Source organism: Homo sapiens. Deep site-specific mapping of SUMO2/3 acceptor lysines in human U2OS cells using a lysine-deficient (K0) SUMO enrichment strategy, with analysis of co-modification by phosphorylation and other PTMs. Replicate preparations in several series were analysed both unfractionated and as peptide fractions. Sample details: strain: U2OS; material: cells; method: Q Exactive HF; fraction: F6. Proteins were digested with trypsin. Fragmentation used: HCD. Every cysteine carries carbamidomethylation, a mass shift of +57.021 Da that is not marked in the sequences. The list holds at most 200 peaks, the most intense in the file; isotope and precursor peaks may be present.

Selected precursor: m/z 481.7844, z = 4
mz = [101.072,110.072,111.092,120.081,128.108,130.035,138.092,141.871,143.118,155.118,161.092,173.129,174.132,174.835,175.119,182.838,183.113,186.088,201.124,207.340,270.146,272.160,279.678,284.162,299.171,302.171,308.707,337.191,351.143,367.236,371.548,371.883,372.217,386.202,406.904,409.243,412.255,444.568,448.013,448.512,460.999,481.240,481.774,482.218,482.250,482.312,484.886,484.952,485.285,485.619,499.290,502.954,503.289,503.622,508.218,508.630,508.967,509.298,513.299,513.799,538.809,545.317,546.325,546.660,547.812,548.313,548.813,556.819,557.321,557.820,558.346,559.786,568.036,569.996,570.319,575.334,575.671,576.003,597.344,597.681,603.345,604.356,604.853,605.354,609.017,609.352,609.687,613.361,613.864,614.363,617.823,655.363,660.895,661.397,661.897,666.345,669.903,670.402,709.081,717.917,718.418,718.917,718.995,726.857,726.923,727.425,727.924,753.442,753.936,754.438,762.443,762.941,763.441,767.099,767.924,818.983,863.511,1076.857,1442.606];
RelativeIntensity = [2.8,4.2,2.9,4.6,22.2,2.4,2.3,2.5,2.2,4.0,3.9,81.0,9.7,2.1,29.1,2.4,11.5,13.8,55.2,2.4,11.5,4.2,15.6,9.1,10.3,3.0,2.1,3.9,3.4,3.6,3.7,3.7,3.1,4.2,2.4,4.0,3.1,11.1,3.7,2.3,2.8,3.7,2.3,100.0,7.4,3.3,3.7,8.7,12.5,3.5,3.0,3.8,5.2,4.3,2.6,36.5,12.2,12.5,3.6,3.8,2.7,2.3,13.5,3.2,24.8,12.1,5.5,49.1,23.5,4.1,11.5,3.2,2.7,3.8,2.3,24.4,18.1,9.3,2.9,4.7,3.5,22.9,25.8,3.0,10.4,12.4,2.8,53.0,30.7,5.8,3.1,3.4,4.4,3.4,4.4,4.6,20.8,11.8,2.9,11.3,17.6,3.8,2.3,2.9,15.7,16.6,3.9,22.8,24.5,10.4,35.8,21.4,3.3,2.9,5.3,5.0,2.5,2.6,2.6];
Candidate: VTSLANLISPVRN(+0.98)GAVRR
Estimated confidence: very high
Other possibilities: -
Mods: deamidation on N13
Chemical formula: C82H146N28O25
Calculated monoisotopic mass: 1923.1014 Da
Error: +3.7 ppm
Source protein: Neuroepithelial cell-transforming gene 1 protein (NET1, Q7Z628)
Location: 98-115
Organism: Homo sapiens
Neutral mass: 1923.108 Da
Order not shown by the fragments: P10-R12, G14-R17
Marked peaks: a(2) = 173.129 | a(2) isotope = 174.132 | y(1) = 175.119 | b(2)-H2O = 183.113 | internal-AN = 186.088 | b(2) = 201.124 | b(3)-H2O = 270.146 | internal-SLA = 272.160 | y(5)^2 = 279.678 | internal-SPV = 284.162 | internal-LAN = 299.171 | internal-TSL = 302.171 | y(6)^2 = 337.191 | y(10)^3 = 371.548 | y(10)^3 isotope = 371.883 | y(10)^3 2nd isotope = 372.217 | internal-SLAN = 386.202 | y(11)^3 = 409.243 | internal-LANL = 412.255 | y(13)^3 = 484.952 | y(13)^3 isotope = 485.285 | y(13)^3 2nd isotope = 485.619 | y(14)^3 = 508.630 | y(14)^3 isotope = 508.967 | y(14)^3 2nd isotope = 509.298 | y(9)^2 = 513.299 | y(9)^2 isotope = 513.799 | y(15)^3 = 546.325 | y(15)^3 isotope = 546.660 | y(10)-H2O^2 = 547.812 | y(10)-H2O^2 isotope = 548.313 | y(10)-H2O^2 2nd isotope = 548.813 | y(10)^2 = 556.819 | y(10)^2 isotope = 557.321 | y(10)^2 2nd isotope = 557.820 | y(5) = 558.346 | y(16)^3 = 575.334 | y(16)^3 isotope = 575.671 | y(16)^3 2nd isotope = 576.003 | y(11)-H2O^2 = 604.356 | y(11)-NH3^2 = 604.853 | y(11)-NH3^2 isotope = 605.354 | y(17)^3 = 609.017 | y(17)^3 isotope = 609.352 | y(17)^3 2nd isotope = 609.687 | y(11)^2 = 613.361 | y(11)^2 isotope = 613.864 | y(11)^2 2nd isotope = 614.363 | y(12)-H2O^2 = 660.895 | y(12)-H2O^2 isotope = 661.397 | y(12)-H2O^2 2nd isotope = 661.897 | y(12)^2 = 669.903 | y(12)^2 isotope = 670.402 | y(13)-H2O^2 = 717.917 | y(13)-NH3^2 = 718.418 | y(13)-NH3^2 isotope = 718.917 | y(13)^2 = 726.923 | y(13)^2 isotope = 727.425 | y(13)^2 2nd isotope = 727.924 | y(14)-H2O^2 = 753.442 | y(14)-NH3^2 = 753.936 | y(14)-NH3^2 isotope = 754.438 | y(14)^2 = 762.443 | y(14)^2 isotope = 762.941 | y(14)^2 2nd isotope = 763.441 | y(15)^2 = 818.983